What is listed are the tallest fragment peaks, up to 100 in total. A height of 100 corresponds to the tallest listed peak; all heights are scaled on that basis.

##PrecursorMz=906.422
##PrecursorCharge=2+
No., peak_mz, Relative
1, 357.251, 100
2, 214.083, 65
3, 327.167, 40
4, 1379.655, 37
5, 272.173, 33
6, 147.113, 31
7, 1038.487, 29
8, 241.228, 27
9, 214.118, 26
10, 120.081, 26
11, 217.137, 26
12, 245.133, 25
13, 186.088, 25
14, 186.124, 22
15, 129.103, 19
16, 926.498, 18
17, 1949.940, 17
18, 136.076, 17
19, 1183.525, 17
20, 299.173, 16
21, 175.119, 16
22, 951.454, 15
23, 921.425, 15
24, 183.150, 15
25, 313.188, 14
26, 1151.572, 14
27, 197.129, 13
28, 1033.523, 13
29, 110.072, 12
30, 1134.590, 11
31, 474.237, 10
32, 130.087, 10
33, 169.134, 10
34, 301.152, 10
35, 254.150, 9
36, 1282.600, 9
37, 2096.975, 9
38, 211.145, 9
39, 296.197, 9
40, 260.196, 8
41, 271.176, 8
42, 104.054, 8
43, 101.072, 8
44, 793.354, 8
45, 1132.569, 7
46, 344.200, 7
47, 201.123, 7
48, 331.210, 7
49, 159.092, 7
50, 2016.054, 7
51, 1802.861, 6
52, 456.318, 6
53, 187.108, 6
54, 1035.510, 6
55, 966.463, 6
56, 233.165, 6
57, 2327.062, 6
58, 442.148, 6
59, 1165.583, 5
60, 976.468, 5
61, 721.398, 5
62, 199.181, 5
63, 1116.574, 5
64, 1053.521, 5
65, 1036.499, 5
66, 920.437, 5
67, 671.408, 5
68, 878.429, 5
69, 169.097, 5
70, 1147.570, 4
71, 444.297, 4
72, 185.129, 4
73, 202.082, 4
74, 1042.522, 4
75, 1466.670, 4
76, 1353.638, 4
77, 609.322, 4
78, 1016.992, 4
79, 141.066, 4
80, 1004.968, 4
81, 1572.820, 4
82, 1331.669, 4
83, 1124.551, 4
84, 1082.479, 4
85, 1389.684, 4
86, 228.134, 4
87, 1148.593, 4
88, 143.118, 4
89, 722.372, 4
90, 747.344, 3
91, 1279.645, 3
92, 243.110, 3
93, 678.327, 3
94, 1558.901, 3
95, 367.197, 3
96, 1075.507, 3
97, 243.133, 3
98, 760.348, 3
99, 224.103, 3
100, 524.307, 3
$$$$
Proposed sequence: GTDNAAMLSDDNYIGVR
Confidence in the match: high, 90%
Other possibilities: -
Molecular formula: C74H118N22O29S
Monoisotopic mass: 1810.8156 Da
Share of listed intensity explained: 12%
Bond coverage: 9 of 16
Protein match: Malic enzyme (Tb11.02.3120, Q385M4)
Residues: 194-210
Organism: Trypanosoma brucei
Measured neutral mass: 1810.829 Da
Cleavage: one end was not made by the enzyme
Identified fragments: {"y1": 175.12, "y3": 331.21, "y4": 444.30, "y6": 721.40, "y8": 951.45, "y9": 1038.49, "y10": 1151.57, "y11": 1282.60, "y12": 1353.64, "b2-18": 141.07, "M immonium": 104.05, "Y immonium": 136.08}

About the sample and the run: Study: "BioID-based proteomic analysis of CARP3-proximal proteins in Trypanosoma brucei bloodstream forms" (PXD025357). Organism(s): Trypanosoma brucei. Sample details: material: cells; time: bloodstream form. Proteolytic enzyme: trypsin. The mass spectrometer used for acquisition was Q Exactive. Peaks come from MaxQuant's processed lists, in which most multiply charged fragments are given as 1+.